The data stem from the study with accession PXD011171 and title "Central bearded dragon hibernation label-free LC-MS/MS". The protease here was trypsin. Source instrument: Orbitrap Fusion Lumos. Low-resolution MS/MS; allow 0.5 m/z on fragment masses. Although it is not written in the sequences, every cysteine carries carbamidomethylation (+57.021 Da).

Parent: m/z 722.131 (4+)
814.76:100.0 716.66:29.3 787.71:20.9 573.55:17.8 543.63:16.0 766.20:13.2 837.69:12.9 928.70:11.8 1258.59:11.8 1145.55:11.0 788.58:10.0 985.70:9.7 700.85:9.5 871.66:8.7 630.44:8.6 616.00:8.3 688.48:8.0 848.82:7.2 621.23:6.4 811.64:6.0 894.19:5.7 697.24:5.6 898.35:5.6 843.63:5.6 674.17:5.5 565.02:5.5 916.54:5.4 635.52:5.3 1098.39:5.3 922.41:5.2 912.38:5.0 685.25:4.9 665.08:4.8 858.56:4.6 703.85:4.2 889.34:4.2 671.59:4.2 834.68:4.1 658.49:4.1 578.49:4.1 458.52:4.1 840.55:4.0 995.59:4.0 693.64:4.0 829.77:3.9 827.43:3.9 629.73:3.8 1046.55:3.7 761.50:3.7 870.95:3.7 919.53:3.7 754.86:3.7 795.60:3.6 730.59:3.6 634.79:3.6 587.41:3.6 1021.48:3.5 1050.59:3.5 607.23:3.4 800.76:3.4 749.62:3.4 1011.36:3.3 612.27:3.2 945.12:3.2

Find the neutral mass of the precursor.
With 1.00728 as the proton mass, (m/z − 1.00728) × 4 = 2884.495 Da.

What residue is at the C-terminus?
R (arginine).

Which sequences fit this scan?
KRTWNTENDLPVYLARPGTTAQTPR, very strong

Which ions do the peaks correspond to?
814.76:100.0 [y15^2+] 716.66:29.3 [y13^2+] 787.71:20.9 [b6] 573.55:17.8 [b9^2+] 543.63:16.0 [y15^3+] 766.20:13.2 [y14^2+] 837.69:12.9 [?] 928.70:11.8 [y9 or y17^2+] 1258.59:11.8 [b10] 1145.55:11.0 [b9] 788.58:10.0 [b6 isotope] 985.70:9.7 [y18^2+] 700.85:9.5 [y19^3+] 871.66:8.7 [?] 630.44:8.6 [?] 616.00:8.3 [?] 688.48:8.0 [?] 848.82:7.2 [?] 621.23:6.4 [?] 811.64:6.0 [?] 894.19:5.7 [?] 697.24:5.6 [?] 898.35:5.6 [?] 843.63:5.6 [?] 674.17:5.5 [?] 565.02:5.5 [?] 916.54:5.4 [b7] 635.52:5.3 [?] 1098.39:5.3 [?] 922.41:5.2 [?] 912.38:5.0 [?] 685.25:4.9 [?] 665.08:4.8 [?] 858.56:4.6 [?] 703.85:4.2 [?] 889.34:4.2 [?] 671.59:4.2 [?] 834.68:4.1 [?] 658.49:4.1 [?] 578.49:4.1 [?] 458.52:4.1 [?] 840.55:4.0 [?] 995.59:4.0 [?] 693.64:4.0 [?] 829.77:3.9 [?] 827.43:3.9 [?] 629.73:3.8 [?] 1046.55:3.7 [?] 761.50:3.7 [?] 870.95:3.7 [?] 919.53:3.7 [?] 754.86:3.7 [?] 795.60:3.6 [?] 730.59:3.6 [?] 634.79:3.6 [?] 587.41:3.6 [?] 1021.48:3.5 [?] 1050.59:3.5 [?] 607.23:3.4 [?] 800.76:3.4 [?] 749.62:3.4 [?] 1011.36:3.3 [?] 612.27:3.2 [?] 945.12:3.2 [?]

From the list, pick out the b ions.
b6, b7, b9 and b10.